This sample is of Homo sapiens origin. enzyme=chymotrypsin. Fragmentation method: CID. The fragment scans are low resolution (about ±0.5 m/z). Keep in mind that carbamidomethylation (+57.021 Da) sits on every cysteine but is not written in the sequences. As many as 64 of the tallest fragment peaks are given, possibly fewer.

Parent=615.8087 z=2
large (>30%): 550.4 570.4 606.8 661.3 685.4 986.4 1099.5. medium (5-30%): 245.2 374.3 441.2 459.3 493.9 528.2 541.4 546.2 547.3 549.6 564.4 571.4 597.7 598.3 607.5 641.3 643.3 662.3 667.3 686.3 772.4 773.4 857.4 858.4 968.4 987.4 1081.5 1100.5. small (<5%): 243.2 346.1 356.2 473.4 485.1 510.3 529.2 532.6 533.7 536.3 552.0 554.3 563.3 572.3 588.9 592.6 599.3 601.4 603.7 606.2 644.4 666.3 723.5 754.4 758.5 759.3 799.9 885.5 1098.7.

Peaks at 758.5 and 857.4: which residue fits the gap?
Gap 98.9: valine (V), residue mass 99.1.

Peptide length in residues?
It has 11 residues.

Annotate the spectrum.
986.4 is b9, 570.4 is y5, 661.3 is b6, 1099.5 is b10, 685.4 is y6, 606.8 is prec-H2O^2+, 857.4 is b8, 546.2 is b5, 987.4 is b9 M+1, 772.4 is y7, 245.2 is y2, 571.4 is y5 M+1, 528.2 is b5-H2O, 1100.5 is b10 M+1, 459.3 is b4, 374.3 is y3, 858.4 is b8 M+1, 686.3 is y6 M+1, 662.3 is b6 M+1, 441.2 is b4-H2O, 643.3 is b6-H2O, 968.4 is b9-H2O, 667.3 is y6-H2O, 773.4 is y7 M+1, 547.3 is b5 M+1, 1081.5 is b10-H2O, 758.5 is b7, 356.2 is y3-H2O, 754.4 is y7-H2O, 346.1 is b3, 885.5 is y8, 529.2 is b5-H2O M+1, 473.4 is y4, 644.4 is b6-H2O M+1

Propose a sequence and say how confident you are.
ESELSDPVELL, 99%

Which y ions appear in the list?
y2, y3, y4, y5, y6, y7 and y8.